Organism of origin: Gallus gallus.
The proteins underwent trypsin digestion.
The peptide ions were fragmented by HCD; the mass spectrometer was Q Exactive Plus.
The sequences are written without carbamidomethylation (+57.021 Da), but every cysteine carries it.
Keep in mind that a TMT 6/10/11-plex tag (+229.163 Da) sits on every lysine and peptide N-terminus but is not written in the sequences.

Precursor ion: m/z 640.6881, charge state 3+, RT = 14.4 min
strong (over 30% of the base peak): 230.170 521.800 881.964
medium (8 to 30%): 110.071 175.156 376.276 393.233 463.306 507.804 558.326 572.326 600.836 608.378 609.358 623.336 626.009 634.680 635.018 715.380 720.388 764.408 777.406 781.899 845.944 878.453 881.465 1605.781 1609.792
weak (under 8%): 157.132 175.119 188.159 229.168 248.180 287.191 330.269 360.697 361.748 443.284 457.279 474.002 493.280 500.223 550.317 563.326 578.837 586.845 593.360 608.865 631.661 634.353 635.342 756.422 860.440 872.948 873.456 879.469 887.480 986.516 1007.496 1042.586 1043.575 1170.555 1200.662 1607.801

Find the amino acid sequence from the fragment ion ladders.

At charge 3+, a precursor m/z of 640.6881 gives a neutral mass of 1919.042 Da.

Take water plus a proton (19.018) as the start and read the y series from the C-terminus:
y1 376.276: +357.258 = K(+229.16)
y2 463.306: +87.030 = S
y3 623.336: +160.030 = C(+57.02)
y4 720.388: +97.052 = P
y5 777.406: +57.018 = G
y6 878.453: +101.047 = T
y7 1007.496: +129.043 = E
y8 1170.555: +163.059 = Y
How far from the last y ion to MH+? 749.49 = tentatively K(+229.16) + Y, after taking off the terminal +229.16, order unknown

b series read N-terminus first; origin at a proton (1.007):
b1 393.233: +392.226 = Y with the terminal +229.16
b ion 1042.586: +649.353 = residues not identified by this step
b ion 1200.662: +158.076 = tentatively A + S, or G + T, order unknown

Given the precursor mass, the b ion at 393.233 and the y ion at 1170.555 break bonds that are 357.27 apart: K(+229.16)

Sequence matched: YKYETGPCSK (theoretical mass 1919.043 Da).

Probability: 0.99
Assigned peaks:
| m/z | ion |
|---|---|
| 230.170 | cleaved tag |
| 360.697 | y4 2+ |
| 376.276 | y1 |
| 393.233 | b1 |
| 457.279 | b3 2+ |
| 463.306 | y2 |
| 521.800 | b4 2+ |
| 563.326 | b5-H2O 2+ |
| 572.326 | b5 2+ |
| 600.836 | b6 2+ |
| 623.336 | y3 |
| 634.680 | p-H2O 3+ |
| 635.018 | p-NH3 3+ |
| 720.388 | y4 |
| 764.408 | y9 2+ |
| 777.406 | y5 |
| 860.440 | y6-H2O |
| 878.453 | y6 |
| 1007.496 | y7 |
| 1042.586 | b4 |
| 1170.555 | y8 |
| 1200.662 | b6 |